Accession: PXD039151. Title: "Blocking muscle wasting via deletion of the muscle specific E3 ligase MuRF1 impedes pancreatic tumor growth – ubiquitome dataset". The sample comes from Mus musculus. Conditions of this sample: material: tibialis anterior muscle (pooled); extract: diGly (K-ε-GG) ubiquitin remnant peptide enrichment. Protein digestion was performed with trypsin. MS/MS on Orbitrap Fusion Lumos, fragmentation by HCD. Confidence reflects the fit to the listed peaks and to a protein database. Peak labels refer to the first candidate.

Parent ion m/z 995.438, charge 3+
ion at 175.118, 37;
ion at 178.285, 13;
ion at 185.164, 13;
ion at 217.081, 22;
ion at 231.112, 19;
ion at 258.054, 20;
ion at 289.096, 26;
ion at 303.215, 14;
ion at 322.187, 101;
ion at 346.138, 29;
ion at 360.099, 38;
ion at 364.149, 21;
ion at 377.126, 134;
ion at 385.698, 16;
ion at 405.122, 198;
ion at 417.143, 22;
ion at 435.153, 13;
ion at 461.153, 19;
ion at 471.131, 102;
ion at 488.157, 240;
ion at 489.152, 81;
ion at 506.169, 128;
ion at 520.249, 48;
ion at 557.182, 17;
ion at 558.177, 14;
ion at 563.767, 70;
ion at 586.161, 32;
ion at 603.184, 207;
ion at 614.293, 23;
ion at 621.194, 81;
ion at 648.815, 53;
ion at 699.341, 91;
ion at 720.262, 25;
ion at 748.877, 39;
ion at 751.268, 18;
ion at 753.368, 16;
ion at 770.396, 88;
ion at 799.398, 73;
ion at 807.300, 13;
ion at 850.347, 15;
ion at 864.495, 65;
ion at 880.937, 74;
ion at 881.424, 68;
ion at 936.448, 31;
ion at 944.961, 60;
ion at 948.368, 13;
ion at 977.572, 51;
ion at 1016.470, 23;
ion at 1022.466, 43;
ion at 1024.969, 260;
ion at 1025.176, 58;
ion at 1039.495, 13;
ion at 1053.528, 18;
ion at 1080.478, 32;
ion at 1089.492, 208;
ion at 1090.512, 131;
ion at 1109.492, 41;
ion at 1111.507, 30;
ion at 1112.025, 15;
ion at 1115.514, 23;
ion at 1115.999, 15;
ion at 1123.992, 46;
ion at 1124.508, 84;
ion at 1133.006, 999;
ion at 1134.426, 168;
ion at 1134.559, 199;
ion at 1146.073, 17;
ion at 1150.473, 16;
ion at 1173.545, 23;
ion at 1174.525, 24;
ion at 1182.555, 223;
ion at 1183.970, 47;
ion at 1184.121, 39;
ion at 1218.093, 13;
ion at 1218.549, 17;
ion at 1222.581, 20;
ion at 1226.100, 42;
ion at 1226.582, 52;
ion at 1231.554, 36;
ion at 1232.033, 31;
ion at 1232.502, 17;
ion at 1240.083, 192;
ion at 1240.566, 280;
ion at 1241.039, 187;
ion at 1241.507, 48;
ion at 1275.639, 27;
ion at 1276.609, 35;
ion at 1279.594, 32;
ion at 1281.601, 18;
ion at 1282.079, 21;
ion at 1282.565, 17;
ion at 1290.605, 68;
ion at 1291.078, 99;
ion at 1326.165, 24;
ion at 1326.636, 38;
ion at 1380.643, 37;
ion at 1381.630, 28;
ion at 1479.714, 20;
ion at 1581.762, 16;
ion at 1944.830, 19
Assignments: 175.12 [y1], 217.08 [internal TD], 258.05 [b2], 289.10 [internal C(+57.02)Q], 322.19 [y2], 346.14 [internal N(-17.03)FT], 364.15 [internal FTD], 377.13 [a3], 385.70 [y5++], 405.12 [b3], 488.16 [b4-H2O], 489.15 [b4-NH3], 506.17 [b4], 520.25 [y8++], 563.77 [y9++], 603.18 [b5-H2O], 614.29 [y4], 621.19 [b5], 648.82 [y11++], 699.34 [y12++], 720.26 [b6], 748.88 [y13++], 753.37 [y5-NH3], 770.40 [y5], 799.40 [y14++], 807.30 [b7], 880.94 [y15++], 936.45 [y16-NH3++], 944.96 [y16++], 1016.47 [y17-NH3++], 1022.47 [y8-NH3], 1024.97 [y17++], 1039.50 [y8], 1080.48 [y18-H2O++], 1089.49 [y18++], 1109.49 [y9-NH3], 1123.99 [y19-H2O++], 1124.51 [y19-NH3++], 1133.01 [y19++], 1173.55 [y20-H2O++], 1182.56 [y20++], 1222.58 [y10-NH3], 1231.55 [y21-NH3++], 1240.08 [y21++], 1279.59 [y11-NH3], 1281.60 [y22-H2O++], 1282.08 [y22-NH3++], 1290.61 [y22++], 1380.64 [y12-NH3], 1479.71 [y13-NH3]
Rank 1: C(+57.02)N(-17.03)FTDVSEC(+57.02)QYTVTGLSPGDRYEFR [40%]
Neutral mass: 2983.292 Da